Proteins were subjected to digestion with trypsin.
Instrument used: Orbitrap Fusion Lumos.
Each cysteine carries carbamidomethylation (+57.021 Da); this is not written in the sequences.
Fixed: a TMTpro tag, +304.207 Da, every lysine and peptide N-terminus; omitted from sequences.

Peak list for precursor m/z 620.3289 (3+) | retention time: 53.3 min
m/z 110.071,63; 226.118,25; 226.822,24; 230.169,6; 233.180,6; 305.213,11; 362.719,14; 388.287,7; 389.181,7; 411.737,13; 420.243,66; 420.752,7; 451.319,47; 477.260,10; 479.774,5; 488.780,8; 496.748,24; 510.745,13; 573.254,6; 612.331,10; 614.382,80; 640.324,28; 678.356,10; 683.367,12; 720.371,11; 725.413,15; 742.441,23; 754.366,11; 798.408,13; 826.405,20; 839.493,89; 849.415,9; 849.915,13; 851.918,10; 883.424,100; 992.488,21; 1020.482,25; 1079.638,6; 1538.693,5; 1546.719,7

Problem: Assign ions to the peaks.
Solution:
451.319: y1 +K
614.382: y2 +Y
742.441: y3 +Q
839.493: y4 +P
488.780: y5²⁺ +H
720.371: y9²⁺
420.243: b1 +N[+0.9840]
477.260: b2 +G
640.324: b3 +Y
826.405: b4 +W
883.424: b5 +G
1020.482: b6 +H
510.745: b6²⁺
725.413: y3-NH3
411.737: y4-NH3²⁺
612.331: a3
798.408: a4
992.488: a6
226.118: int PQ
389.181: int PQY
110.071: immonium H
305.213: whole tag

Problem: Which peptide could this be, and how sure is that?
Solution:
#1 N[+0.9840]GYWGHPQYK - 0.99

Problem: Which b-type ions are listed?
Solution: b1, b2, b3, b4, b5 and b6.